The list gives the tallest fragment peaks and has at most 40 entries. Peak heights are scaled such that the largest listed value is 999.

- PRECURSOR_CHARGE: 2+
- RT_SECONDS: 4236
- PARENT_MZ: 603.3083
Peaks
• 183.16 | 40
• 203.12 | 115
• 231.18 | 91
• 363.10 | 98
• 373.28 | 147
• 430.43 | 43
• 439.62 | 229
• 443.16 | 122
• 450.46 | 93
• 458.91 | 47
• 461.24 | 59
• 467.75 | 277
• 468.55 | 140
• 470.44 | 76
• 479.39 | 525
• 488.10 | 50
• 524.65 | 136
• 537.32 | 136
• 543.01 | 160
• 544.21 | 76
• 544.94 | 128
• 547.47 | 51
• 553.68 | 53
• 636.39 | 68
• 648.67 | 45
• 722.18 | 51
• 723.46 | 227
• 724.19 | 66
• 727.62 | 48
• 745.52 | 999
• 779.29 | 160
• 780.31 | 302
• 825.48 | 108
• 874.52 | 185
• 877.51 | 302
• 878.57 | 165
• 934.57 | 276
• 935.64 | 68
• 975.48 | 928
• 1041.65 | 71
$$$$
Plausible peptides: {"VMTEPTALSEK": "99%"}
Molecular formula: C51H88N12O19S
Monoisotopic mass: 1204.6009 Da
Precursor error: +0.9 ppm
Intensity explained: 54%
Bonds covered: 6 of 10
From protein: Microtubule-associated protein (MAP2, F1MEW3)
Protein positions: 687-697
Precursor neutral mass: 1204.602 Da
Residues the ladder does not order: P5-T6, A7-L8, S9-K11
What each peak is: 203.12 a(2), 231.18 b(2), 363.10 y(3), 373.28 y(7)^2, 443.16 b(4)-18, 461.24 b(4), 479.39 y(9)-18^2, 544.94 y(10)-18^2, 547.47 y(5), 553.68 y(10)^2, 727.62 y(7)-18, 745.52 y(7), 825.48 b(8)-18, 874.52 y(8), 975.48 y(9), 1041.65 b(10)-18

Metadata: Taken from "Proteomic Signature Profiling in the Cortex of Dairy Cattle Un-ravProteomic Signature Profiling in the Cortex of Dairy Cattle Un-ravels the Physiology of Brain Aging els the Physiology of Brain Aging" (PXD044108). Sample species: Bos taurus. Sample conditions: material: brain cortex; health: healthy; treatment: aged (16-24 years). Proteins were proteolysed with trypsin. Instrument: LTQ Orbitrap (fragmentation by CID). Low-resolution MS/MS; allow 0.5 m/z on fragment masses.